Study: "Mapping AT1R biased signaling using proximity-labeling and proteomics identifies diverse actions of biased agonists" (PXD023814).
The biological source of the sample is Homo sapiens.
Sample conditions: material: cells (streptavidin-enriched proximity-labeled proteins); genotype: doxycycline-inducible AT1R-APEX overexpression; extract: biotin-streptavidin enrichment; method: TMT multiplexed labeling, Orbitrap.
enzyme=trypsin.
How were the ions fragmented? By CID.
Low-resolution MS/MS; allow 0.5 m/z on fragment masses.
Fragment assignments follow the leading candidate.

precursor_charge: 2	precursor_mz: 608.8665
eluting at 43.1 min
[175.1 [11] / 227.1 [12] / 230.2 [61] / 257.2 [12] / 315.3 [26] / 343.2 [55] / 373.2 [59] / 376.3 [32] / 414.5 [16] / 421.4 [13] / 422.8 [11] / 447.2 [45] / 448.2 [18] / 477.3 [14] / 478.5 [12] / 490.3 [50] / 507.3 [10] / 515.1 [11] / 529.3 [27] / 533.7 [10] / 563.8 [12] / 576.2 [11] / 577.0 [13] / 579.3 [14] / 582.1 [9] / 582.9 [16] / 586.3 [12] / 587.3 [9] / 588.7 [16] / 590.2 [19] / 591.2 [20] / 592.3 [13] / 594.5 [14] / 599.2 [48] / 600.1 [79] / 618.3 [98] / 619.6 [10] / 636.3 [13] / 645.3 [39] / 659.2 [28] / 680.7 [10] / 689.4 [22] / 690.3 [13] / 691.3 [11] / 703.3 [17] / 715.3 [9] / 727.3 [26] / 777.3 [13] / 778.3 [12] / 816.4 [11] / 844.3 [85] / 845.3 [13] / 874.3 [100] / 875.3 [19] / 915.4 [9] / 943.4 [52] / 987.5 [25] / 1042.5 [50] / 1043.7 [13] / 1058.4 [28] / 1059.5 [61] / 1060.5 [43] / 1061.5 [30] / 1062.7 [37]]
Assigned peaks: y1+ (175.1), y3+ (373.2), y5+ (599.2), y6+ (727.3), y7+ (874.3), b1+ (343.2), b2+ (490.3), b3+ (618.3), b4+ (715.3), b5+ (844.3), b6+ (943.4), b7+ (1042.5), a3+ (590.2), a5+ (816.4), precursor-H2O++ (600.1), b5+ iso1 (845.3), y7+ iso1 (875.3)
Peptide: (tmt)-LFQPEVVR
How sure: almost certain, 99%
Mods: a TMT 6/10/11-plex tag on the N-terminus
Chemical formula: C54[13C]4H94N13[15N]O14
Calculated mass: 1215.7178 Da
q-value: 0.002
Protein match: Catenin delta-1 (CTNND1, O60716)
Protein positions: 659-666
Species: Homo sapiens
Cleavage: one end was not made by the enzyme
Order not shown by the fragments: none